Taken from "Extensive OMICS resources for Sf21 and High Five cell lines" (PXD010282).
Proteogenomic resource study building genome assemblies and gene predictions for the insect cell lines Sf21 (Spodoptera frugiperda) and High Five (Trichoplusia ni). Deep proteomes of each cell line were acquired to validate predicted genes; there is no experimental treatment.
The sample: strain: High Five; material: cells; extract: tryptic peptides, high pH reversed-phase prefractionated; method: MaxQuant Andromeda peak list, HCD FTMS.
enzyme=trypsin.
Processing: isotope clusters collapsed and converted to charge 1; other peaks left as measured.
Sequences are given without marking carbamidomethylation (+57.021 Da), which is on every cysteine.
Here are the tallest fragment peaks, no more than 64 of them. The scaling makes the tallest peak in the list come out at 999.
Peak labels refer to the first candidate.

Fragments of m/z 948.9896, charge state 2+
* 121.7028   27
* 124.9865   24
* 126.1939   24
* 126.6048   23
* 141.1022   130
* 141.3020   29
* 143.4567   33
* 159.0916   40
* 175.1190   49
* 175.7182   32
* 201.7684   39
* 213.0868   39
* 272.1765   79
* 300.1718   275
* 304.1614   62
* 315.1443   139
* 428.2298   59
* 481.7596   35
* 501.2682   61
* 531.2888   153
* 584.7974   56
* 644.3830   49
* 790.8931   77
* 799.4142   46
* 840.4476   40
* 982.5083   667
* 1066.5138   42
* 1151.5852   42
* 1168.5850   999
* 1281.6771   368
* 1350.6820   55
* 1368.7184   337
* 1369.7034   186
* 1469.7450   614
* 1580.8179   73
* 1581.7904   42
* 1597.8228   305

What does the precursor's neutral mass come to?
It is 1895.965 Da, since (m/z − 1.00728) × 2 gives that value.

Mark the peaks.
175.1190 -> y1; 304.1614 -> y2; 531.2888 -> y4; 644.3830 -> y5; 982.5083 -> y8; 1168.5850 -> y9; 584.7974 -> y9 2+; 1281.6771 -> y10; 1368.7184 -> y11; 1469.7450 -> y12; 1597.8228 -> y13; 799.4142 -> y13 2+; 300.1718 -> b2; 428.2298 -> b3; 1350.6820 -> y11-H2O; 790.8931 -> y13-NH3 2+; 272.1765 -> a2; 315.1443 -> int WQ; 159.0916 -> Imm-W

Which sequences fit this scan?
1. IWQTSLWSNHIQVER [99%]

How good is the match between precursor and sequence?
Theory gives m/z 948.9894; the error is then +0.2 ppm.

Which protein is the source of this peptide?
LDLR chaperone boca (LOC118269373, A0A2H1WZX3, Spodoptera frugiperda), residues 115 to 129 (not unique: other genes encoding it, 1).